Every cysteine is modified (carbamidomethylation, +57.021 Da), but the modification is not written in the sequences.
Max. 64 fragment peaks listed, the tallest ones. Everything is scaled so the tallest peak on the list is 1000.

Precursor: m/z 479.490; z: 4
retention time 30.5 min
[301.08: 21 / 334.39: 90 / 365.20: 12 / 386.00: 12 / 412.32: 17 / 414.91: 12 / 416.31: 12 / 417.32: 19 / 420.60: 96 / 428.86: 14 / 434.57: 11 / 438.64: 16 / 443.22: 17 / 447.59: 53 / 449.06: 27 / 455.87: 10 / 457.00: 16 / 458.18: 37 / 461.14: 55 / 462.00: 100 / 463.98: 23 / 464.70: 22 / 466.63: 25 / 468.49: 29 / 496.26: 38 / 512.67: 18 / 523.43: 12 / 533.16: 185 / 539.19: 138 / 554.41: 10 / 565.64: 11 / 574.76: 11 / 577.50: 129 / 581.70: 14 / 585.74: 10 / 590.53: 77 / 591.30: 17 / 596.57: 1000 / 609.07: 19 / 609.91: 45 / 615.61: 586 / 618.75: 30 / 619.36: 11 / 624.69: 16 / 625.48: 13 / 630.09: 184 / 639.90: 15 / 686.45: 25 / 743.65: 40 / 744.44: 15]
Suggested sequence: AGGDENLPHLDELHLER (firm)
Calculated mass: 1913.9232 Da
Share of listed intensity explained: 73%
Bond coverage: 8 of 16
Order taken from the database: P8-E12, L13-R17
Peak identities: b4 (301.08), y5²⁺ (334.39), y10³⁺ (420.60), y13-H2O³⁺ (533.16), y13³⁺ (539.19), y14³⁺ (577.50), y15³⁺ (596.57), y16³⁺ (615.61), y10²⁺ (630.09), y11²⁺ (686.45), y12²⁺ (743.65)

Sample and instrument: The sample was sourced from Trypanosoma brucei. Peptides were generated by digestion with trypsin. The fragmentation method was CID, and the measurements were made on LTQ Orbitrap. Expect fragment mass errors of up to 0.5 m/z.